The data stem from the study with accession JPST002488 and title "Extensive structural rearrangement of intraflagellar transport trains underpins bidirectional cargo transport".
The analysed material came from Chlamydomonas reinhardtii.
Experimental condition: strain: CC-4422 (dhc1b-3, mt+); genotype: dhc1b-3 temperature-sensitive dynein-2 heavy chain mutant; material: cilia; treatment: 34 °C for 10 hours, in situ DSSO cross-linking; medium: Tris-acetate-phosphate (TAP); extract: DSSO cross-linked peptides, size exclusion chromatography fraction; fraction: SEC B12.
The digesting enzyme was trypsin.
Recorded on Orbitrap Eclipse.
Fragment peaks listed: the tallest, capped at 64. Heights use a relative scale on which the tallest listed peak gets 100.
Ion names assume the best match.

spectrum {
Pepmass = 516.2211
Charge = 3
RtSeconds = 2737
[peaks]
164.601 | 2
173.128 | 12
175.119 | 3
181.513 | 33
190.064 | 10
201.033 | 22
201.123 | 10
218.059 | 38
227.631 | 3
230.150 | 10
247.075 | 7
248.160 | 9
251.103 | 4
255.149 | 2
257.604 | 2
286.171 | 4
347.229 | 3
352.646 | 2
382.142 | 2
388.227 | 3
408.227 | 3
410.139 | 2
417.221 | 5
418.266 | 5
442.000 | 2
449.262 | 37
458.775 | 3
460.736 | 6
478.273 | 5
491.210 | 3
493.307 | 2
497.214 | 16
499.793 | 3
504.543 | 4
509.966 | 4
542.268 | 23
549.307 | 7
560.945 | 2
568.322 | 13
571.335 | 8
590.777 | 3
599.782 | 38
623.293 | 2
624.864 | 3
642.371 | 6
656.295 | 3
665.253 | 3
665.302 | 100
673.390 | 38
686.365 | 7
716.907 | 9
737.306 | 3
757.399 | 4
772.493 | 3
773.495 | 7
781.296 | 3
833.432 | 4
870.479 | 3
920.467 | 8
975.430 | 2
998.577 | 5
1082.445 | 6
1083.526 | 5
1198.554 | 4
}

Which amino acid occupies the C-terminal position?
Lysine [K].

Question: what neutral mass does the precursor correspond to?
Result 1545.641 Da; calc: (m/z − 1.00728) × 3.

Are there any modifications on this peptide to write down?
Yes, it has carbamidomethylation on C2.

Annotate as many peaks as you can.
y2 +TK = 248.160, y3 +V = 347.229, y4 +A = 418.266, y5 +M = 549.307, y6 +H = 686.365, y7 +F = 833.432, y7^2 = 417.221, y8 +S = 920.467, y8^2 = 460.736, y9 +Y = 1083.526, y9^2 = 542.268, y10 +D = 1198.554, y10^2 = 599.782, y11^2 +M = 665.302, y12^3 +C[+57.0215] = 497.214, b2 +GC[+57.0215] = 218.059, y2-18 = 230.150, y4-17^2 = 201.123, y10-18^2 = 590.777, y11-18^2 = 656.295, a2 = 190.064, internal MD = 247.075, internal YS = 251.103, internal MDY = 410.139

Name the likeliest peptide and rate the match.
GC[+57.0215]MDYSFHMAVTK
Confidence: confident, 99%
Likely interfering peptide: ISPLHKLDAPIWR, 3+, precursor 515.97. Ions: y1 = 175.119, y4 = 571.335, y5 = 642.371, y6 = 757.399, y7 = 870.479, y8 = 998.577